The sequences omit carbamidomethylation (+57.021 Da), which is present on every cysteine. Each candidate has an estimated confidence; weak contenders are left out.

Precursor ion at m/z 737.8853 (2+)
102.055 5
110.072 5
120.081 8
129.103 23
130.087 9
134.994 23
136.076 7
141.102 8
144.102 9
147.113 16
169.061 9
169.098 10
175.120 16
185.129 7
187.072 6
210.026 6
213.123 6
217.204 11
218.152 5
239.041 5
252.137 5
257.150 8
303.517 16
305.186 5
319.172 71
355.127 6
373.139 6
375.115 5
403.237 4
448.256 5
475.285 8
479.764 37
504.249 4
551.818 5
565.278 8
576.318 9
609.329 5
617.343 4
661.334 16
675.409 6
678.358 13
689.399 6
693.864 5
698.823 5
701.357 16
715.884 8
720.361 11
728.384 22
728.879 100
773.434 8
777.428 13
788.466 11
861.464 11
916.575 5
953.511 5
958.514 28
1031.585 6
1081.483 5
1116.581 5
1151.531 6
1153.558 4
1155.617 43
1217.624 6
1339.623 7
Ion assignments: 147.11 -> y1; 448.26 -> y4; 576.32 -> y6; 689.40 -> y7; 788.47 -> y8; 916.58 -> y9; 1031.59 -> y10; 551.82 -> y11(2+); 609.33 -> y12(2+); 187.07 -> b2; 373.14 -> b4; 129.10 -> y1-18; 130.09 -> y1-17; 169.06 -> b2-18; 355.13 -> b4-18; 102.06 -> a1; 728.88 -> prec-18(2+); 120.08 -> Imm-F
Match: [Acetyl]-SGADADKVLGAGPFK (prob. 0.80)

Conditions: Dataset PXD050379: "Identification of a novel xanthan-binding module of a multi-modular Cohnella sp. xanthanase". Sample source (organism): Cohnella sp. Proteins were proteolysed with trypsin. Mass spectrometer: Q Exactive HF. Fragmentation method: HCD.